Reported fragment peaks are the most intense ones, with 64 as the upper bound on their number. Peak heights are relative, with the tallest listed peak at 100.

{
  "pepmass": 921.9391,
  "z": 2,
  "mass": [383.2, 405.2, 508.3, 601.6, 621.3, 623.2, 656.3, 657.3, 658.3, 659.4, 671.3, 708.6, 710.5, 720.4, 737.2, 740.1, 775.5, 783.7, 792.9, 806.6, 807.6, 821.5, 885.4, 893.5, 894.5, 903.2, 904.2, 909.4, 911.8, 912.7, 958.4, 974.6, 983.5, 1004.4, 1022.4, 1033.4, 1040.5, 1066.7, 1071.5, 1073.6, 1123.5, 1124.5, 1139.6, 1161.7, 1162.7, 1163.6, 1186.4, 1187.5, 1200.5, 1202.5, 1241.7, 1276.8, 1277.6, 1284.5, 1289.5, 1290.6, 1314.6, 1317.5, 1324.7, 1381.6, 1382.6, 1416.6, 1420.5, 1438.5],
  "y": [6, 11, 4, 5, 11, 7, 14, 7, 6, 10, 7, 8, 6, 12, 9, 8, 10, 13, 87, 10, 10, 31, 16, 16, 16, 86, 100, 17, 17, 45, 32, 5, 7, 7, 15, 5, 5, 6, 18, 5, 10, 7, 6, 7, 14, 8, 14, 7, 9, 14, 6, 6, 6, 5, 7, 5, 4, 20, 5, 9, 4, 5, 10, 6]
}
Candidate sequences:
1. EEPAVDMLHTVTDMVR [firm]
Formula: C77H127N21O27S2; Calculated mass: 1841.8652 Da; Precursor error: -0.8 ppm; Explained intensity: 40%; Bonds covered: 10 of 15; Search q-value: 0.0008; Protein's organism: Homo sapiens; Observed mass: 1841.864 Da; Cleavage: one end was not made by the enzyme; Residues the ladder does not order: P3-A4, T12-D13, M14-R16
Identified fragments: y3 405.2, y5 621.3, y6 720.4, y7 821.5, y8 958.4, y9 1071.5, y10 1202.5, y11 1317.5, y11^2+ 659.4, y12 1416.6, y14^2+ 792.9, b8 885.4, b9 1022.4, b10 1123.5, b13 1438.5, b5-H2O 508.3, b6-H2O 623.2, b9-H2O 1004.4, parent-H2O^2+ 912.7, b10 M+1 1124.5

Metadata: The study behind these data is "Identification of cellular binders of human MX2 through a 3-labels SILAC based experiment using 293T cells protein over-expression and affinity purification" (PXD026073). Sampled organism(s): Homo sapiens. Sample details: strain: 293T; material: cell lysate; extract: streptavidin affinity purification. The enzyme used for digestion was trypsin. Spectra were acquired on LTQ Orbitrap Velos. MS2 resolution: low (0.5 m/z tolerance).